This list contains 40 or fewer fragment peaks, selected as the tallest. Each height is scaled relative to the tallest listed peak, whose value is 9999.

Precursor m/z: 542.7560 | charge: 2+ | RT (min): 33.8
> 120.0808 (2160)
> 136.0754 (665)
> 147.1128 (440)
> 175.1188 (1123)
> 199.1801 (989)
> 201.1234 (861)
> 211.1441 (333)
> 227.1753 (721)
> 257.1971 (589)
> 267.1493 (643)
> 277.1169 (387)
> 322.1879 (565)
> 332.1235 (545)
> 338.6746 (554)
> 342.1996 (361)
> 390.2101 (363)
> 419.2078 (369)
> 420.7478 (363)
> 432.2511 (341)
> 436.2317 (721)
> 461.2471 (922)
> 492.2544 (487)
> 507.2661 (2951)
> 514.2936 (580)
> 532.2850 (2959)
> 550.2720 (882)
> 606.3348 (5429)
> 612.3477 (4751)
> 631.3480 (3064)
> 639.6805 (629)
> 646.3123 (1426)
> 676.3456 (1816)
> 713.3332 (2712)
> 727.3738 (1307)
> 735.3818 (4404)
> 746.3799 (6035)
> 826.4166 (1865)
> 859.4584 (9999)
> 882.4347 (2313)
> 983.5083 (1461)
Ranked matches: {"DSFEVAFNR": "confident, 99%"}
PTMs: none; Calculated mass: 1083.4985 Da; Intensity explained: 29%; Source protein: Signal recognition particle subunit SRP72 (CHLRE_03g182500v5, A8JH66); Protein's organism: Chlamydomonas reinhardtii; Neutral mass: 1083.497 Da; Order taken from the database: D1-S2, F7-N8
Assignments:
> 120.0808 (2160) Imm-F
> 136.0754 (665) unassigned
> 147.1128 (440) unassigned
> 175.1188 (1123) y1+
> 199.1801 (989) unassigned
> 201.1234 (861) unassigned
> 211.1441 (333) unassigned
> 227.1753 (721) unassigned
> 257.1971 (589) unassigned
> 267.1493 (643) unassigned
> 277.1169 (387) unassigned
> 322.1879 (565) unassigned
> 332.1235 (545) b3-H2O+
> 338.6746 (554) unassigned
> 342.1996 (361) unassigned
> 390.2101 (363) unassigned
> 419.2078 (369) y3-NH3+
> 420.7478 (363) unassigned
> 432.2511 (341) unassigned
> 436.2317 (721) y3+
> 461.2471 (922) unassigned
> 492.2544 (487) unassigned
> 507.2661 (2951) y4+
> 514.2936 (580) unassigned
> 532.2850 (2959) unassigned
> 550.2720 (882) unassigned
> 606.3348 (5429) y5+
> 612.3477 (4751) unassigned
> 631.3480 (3064) unassigned
> 639.6805 (629) unassigned
> 646.3123 (1426) unassigned
> 676.3456 (1816) unassigned
> 713.3332 (2712) unassigned
> 727.3738 (1307) unassigned
> 735.3818 (4404) y6+
> 746.3799 (6035) unassigned
> 826.4166 (1865) unassigned
> 859.4584 (9999) unassigned
> 882.4347 (2313) y7+
> 983.5083 (1461) unassigned
Probably co-isolated: ILLDVAAASGR [z=2] - 227.1753: b2+, 390.2101: y4+, 461.2471: y5+, 532.2850: y6+, 631.3480: y7+, 746.3799: y8+, 859.4584: y9+

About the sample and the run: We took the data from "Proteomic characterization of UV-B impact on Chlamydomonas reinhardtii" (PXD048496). Species of origin: Chlamydomonas reinhardtii. Proteins were cut into peptides with trypsin. Data acquired on Q Exactive HF.